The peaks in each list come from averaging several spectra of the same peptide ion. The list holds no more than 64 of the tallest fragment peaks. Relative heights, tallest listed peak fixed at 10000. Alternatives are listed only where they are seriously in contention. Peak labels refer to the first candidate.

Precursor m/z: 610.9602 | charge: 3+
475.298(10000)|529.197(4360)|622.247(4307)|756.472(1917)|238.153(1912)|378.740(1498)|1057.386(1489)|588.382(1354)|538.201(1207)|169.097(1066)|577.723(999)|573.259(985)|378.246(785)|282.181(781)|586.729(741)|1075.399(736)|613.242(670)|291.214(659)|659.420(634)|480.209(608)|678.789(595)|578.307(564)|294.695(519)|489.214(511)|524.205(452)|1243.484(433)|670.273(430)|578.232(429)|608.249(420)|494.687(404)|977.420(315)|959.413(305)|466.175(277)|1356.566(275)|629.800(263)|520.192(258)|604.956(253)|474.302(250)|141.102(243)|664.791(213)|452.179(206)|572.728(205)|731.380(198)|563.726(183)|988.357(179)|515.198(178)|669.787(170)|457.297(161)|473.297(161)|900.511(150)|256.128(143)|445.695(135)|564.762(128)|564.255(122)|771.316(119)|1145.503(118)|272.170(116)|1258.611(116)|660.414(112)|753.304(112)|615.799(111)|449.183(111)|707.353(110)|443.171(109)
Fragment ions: 141.102 [internal PA-CO]; 169.097 [internal PA]; 238.153 [y3++]; 256.128 [internal SPA]; 282.181 [internal PAL]; 291.214 [y1]; 294.695 [y4++]; 378.246 [y2]; 378.740 [y6++]; 445.695 [b7-H3PO4++]; 466.175 [b6++]; 475.298 [y3]; 489.214 [b8-H3PO4++]; 494.687 [b7++]; 529.197 [b8-H2O++]; 538.201 [b8++]; 573.259 [b10-H3PO4++]; 577.723 [b9-H2O++]; 578.232 [b9-H2O++ isotope]; 586.729 [b9++]; 588.382 [y4]; 604.956 [parent-H2O+++]; 613.242 [b10-H2O++]; 622.247 [b10++]; 629.800 [b11-H3PO4++]; 659.420 [y5]; 660.414 [y5 isotope]; 669.787 [b11-H2O++]; 670.273 [b4]; 678.789 [b11++]; 753.304 [b5-H2O]; 756.472 [y6]; 771.316 [b5]; 977.420 [b8-H3PO4]; 988.357 [b7]; 1057.386 [b8-H2O]; 1075.399 [b8]; 1145.503 [b10-H3PO4]; 1243.484 [b10]; 1356.566 [b11]
Candidate peptides:
* (itraq4)-RSS(ph)DTC(cam)GSPALPSK(itraq4) (low, 55%)
* (itraq4)-RS(ph)SDTC(cam)GSPALPSK(itraq4) (low, 40%)
The doubt is over which residue is modified.
Protein match: Amyloid beta A4 precursor protein-binding family B member 1-interacting protein (Apbb1ip, Q8R5A3)
Location: 530-543
Taxon: Mus musculus

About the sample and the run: The specimen is from Mus musculus. Fragmentation mode: HCD.